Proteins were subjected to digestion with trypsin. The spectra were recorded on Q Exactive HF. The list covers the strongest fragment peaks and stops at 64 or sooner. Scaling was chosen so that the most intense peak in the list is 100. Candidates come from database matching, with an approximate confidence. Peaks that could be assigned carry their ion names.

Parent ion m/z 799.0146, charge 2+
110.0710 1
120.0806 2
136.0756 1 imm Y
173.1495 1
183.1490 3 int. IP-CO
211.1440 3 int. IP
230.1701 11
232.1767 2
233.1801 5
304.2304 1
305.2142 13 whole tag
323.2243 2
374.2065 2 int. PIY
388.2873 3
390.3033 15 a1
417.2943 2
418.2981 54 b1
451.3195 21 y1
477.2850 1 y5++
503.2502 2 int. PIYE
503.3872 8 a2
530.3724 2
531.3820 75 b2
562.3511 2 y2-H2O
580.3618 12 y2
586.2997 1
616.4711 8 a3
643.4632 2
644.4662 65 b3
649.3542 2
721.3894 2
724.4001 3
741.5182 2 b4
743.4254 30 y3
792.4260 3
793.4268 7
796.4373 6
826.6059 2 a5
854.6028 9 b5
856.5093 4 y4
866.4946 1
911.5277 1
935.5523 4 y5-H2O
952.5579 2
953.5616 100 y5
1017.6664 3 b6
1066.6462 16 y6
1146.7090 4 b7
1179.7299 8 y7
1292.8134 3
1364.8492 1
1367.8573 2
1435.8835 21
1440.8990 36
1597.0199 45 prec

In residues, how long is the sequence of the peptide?
Number of residues: 8.

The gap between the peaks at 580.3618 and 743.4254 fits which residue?
A difference of 163.0636 is observed; it matches tyrosine (Y), residue mass 163.0633.

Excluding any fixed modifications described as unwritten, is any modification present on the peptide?
Yes. Modification entry: a TMTpro tag on the N-terminus and a TMTpro tag on K8.

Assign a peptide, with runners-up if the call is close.
[TMTpro]-LIIPIYEK[TMTpro]
Chance of being right: 99%

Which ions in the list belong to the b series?
b1, b2, b3, b4, b5, b6 and b7.

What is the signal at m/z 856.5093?
m/z 856.5093 is y4: the last 4 residues (IYEK), charge 1+.